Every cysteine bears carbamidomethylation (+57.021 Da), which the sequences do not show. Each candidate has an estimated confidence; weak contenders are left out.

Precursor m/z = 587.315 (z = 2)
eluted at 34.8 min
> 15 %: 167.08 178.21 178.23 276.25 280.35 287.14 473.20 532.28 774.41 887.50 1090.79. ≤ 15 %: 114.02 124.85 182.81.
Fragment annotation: 532.28 [y4], 774.41 [y5 +K[GG]], 887.50 [y6 +I], 287.14 [b3 +TGQ]
Top hit: TGQIK[GG]EVER
Chance of being right: 90%
Close rivals: none close
Mods: a diglycine remnant of ubiquitin on K5; Calculated mass: 1172.6149 Da; Matched intensity: 36%; Backbone bonds with an ion: 3 of 8; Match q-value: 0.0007; Observed mass: 1172.615 Da; Order not fixed by the main ion series: T1-Q3, E6-R9

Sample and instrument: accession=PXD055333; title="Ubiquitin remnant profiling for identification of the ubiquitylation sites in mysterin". Sample source (organism): Homo sapiens. Digestion protease: trypsin. Measured on Orbitrap Fusion Lumos (HCD).